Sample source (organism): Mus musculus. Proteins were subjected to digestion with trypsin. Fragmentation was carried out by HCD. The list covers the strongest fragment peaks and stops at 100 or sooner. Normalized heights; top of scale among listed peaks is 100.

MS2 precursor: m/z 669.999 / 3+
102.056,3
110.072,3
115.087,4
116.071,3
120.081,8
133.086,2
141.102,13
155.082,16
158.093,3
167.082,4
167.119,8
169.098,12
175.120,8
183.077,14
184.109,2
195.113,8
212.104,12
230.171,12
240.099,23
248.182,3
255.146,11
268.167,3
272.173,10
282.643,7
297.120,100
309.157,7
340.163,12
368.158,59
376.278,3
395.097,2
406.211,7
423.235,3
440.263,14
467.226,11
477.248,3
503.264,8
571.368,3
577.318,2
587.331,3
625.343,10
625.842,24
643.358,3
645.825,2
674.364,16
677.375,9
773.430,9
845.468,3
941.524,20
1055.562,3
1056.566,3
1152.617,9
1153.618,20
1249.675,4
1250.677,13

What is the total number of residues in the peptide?
20 residues long.

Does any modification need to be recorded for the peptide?
Yep: acetylation on the N-terminus and phosphorylation on S1.

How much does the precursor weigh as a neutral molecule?
Computed: 2006.975 Da. Method: (m/z − 1.00728) × 3.

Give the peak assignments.
120.081  imm(F)
141.102  PA-28 internal
158.093  y1-17
167.119  PP-28 internal
169.098  PA internal
175.120  y1
183.077  b2-98
184.109  PN-28 internal
195.113  PP internal
212.104  PN internal
240.099  b3-98
255.146  y2-17
268.167  AVP internal
272.173  y2
297.120  b4-98
309.157  PPN internal
368.158  b5-98
395.097  b4
406.211  PPPN internal
423.235  y4-17
440.263  y4
467.226  b6-98
477.248  PPNPA internal
503.264  PPPPN internal
587.331  y5
625.343  y12^2+
674.364  y6
773.430  y7
941.524  y9
1055.562  y10
1056.566  y10 iso1
1152.617  y11
1249.675  y12

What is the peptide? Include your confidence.
(ac)-S(ph)AGGAVPPPPNPAVSFPAPR
Estimated confidence: 99%

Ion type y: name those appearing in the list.
y1, y2, y4, y5, y6, y7, y9, y10, y11 and y12.